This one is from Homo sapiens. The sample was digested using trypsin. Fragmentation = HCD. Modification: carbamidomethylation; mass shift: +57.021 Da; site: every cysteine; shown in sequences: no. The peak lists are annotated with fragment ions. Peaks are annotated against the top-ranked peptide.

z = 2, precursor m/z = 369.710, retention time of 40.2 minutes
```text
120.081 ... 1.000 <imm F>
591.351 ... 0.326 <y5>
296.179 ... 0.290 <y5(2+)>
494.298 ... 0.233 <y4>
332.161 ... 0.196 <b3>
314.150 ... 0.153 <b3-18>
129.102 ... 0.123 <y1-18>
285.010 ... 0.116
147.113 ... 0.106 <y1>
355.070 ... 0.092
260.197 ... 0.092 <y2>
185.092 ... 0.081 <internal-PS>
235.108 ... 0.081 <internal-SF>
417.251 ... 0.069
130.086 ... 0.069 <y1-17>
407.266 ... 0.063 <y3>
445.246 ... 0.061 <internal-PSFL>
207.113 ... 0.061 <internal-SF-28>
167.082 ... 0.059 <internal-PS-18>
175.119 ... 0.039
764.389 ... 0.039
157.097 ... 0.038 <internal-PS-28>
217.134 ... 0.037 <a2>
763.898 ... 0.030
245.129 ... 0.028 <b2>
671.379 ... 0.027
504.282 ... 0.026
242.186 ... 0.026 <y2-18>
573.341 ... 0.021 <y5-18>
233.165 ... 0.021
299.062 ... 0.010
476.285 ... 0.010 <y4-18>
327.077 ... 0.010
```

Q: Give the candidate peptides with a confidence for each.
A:
#1 FPSFLK (strong, 90%)

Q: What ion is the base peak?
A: The peak at m/z 120.081 is imm F: the immonium ion of phenylalanine.

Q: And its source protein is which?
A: RNA-binding protein 42 (RBM42, Q9BTD8), residues 404 to 409.

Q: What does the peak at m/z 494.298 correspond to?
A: At m/z 494.298 the ion is y4, which denotes the last 4 residues (SFLK), charge 1+.